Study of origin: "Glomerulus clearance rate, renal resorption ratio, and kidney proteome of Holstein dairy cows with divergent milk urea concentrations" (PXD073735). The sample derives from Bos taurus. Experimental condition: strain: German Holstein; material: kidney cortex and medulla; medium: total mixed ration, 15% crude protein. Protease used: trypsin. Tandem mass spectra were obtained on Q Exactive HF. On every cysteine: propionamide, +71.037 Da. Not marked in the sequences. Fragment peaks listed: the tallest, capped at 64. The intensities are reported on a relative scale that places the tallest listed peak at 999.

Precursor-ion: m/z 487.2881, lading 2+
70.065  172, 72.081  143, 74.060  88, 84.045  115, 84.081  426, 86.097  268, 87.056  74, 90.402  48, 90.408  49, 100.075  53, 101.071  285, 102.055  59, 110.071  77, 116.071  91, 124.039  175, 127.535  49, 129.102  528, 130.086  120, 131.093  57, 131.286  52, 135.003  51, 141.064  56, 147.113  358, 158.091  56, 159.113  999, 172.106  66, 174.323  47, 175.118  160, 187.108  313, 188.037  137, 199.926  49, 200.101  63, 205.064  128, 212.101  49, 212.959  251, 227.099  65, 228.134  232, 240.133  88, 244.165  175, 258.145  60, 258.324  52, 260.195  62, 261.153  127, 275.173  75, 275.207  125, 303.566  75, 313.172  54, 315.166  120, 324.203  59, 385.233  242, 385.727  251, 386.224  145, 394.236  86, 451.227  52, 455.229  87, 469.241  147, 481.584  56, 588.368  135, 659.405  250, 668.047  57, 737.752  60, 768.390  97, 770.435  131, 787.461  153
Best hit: SVQAAIEKK (0.98)
Molecular formula: C42H76N12O14 | Theoretical neutral mass: 972.5604 Da | Error: +1.3 ppm | Intensity explained: 61% | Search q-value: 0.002
Ions assigned:
70.065  172 <unknown>, 72.081  143 <immonium V>, 74.060  88 <unknown>, 84.045  115 <immonium E-H2O>, 84.081  426 <immonium K-NH3>, 86.097  268 <immonium L/I>, 87.056  74 <unknown>, 90.402  48 <unknown>, 90.408  49 <unknown>, 100.075  53 <unknown>, 101.071  285 <immonium Q>, 102.055  59 <immonium E>, 110.071  77 <unknown>, 116.071  91 <unknown>, 124.039  175 <unknown>, 127.535  49 <unknown>, 129.102  528 <y_1-H2O>, 130.086  120 <y_1-NH3>, 131.093  57 <unknown>, 131.286  52 <unknown>, 135.003  51 <unknown>, 141.064  56 <unknown>, 147.113  358 <y_1>, 158.091  56 <unknown>, 159.113  999 <a_2>, 172.106  66 <unknown>, 174.323  47 <unknown>, 175.118  160 <unknown>, 187.108  313 <b_2>, 188.037  137 <unknown>, 199.926  49 <unknown>, 200.101  63 <int. QA>, 205.064  128 <unknown>, 212.101  49 <unknown>, 212.959  251 <unknown>, 227.099  65 <unknown>, 228.134  232 <int. VQ>, 240.133  88 <int. EK-H2O>, 244.165  175 <unknown>, 258.145  60 <int. EK>, 258.324  52 <unknown>, 260.195  62 <unknown>, 261.153  127 <unknown>, 275.173  75 <unknown>, 275.207  125 <y_2>, 303.566  75 <unknown>, 313.172  54 <unknown>, 315.166  120 <b_3>, 324.203  59 <unknown>, 385.233  242 <y_7-H2O++>, 385.727  251 <y_7-NH3++>, 386.224  145 <unknown>, 394.236  86 <y_7++>, 451.227  52 <unknown>, 455.229  87 <unknown>, 469.241  147 <unknown>, 481.584  56 <unknown>, 588.368  135 <y_5>, 659.405  250 <y_6>, 668.047  57 <unknown>, 737.752  60 <unknown>, 768.390  97 <unknown>, 770.435  131 <y_7-NH3>, 787.461  153 <y_7>